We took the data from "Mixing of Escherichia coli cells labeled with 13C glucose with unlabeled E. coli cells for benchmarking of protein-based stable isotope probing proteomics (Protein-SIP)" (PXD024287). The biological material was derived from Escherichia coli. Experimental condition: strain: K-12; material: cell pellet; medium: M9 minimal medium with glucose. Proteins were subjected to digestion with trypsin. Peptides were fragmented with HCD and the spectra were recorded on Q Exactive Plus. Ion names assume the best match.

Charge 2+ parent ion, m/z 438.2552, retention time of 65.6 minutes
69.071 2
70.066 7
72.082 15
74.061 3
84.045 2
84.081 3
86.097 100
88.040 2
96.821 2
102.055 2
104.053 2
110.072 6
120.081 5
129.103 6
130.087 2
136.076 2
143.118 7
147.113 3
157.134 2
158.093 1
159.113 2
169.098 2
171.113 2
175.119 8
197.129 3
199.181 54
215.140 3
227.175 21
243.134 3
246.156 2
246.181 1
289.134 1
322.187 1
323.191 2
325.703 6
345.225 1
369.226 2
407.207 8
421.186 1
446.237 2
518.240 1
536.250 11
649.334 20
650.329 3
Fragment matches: y1 +R at 175.119; y3 +TM at 407.207; y4 +E at 536.250; y5 +L at 649.334; b2 +LL at 227.175; y1-NH3 at 158.093; y2-NH3 at 289.134; y4-H2O at 518.240; a2 at 199.181; LE-CO internal at 215.140; LE internal at 243.134; Imm-T at 74.061; Imm-E-H2O at 84.045; Imm-L/I at 86.097; Imm-E at 102.055; Imm-M at 104.053
Proposed peptide: LLLETMR - confident, 99%
Formula: C38H70N10O11S
Monoisotopic mass: 874.4946 Da
Share of listed intensity explained: 72%
Bond coverage: 4 of 6
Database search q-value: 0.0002
Observed mass: 874.496 Da